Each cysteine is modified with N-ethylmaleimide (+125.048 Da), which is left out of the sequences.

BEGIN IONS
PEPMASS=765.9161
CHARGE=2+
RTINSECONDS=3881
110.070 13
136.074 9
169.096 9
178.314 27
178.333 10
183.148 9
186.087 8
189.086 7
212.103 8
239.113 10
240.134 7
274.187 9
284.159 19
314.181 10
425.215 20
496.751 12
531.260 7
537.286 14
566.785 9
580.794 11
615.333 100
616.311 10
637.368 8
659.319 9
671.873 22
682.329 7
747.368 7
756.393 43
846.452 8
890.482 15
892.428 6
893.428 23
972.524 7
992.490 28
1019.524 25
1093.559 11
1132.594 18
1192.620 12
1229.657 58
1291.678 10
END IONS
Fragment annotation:
b2 189.086
b3-18 284.159
y11^2 615.333
y12^2 671.873
y8 890.482
y9 1019.524
y10 1132.594
y11 1229.657
Hits:
1. STLPLETETVALEK, probability 0.90
Modified residues: none | Precursor mass error: -0.8 ppm | Backbone bonds with an ion: 5 of 13 | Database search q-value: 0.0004 | Observed mass: 1529.818 Da | Cleavage: one end was not made by the enzyme | Order not fixed by the main ion series: S1-T2, T7-K14

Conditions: Species listed for the study: Yarrowia lipolytica and Rhodotorula toruloides. The sample: strain: IFO0880; material: cells; method: label-free data-dependent acquisition, Orbitrap Fusion Lumos. Proteolytic enzyme: trypsin. Dissociation method: HCD.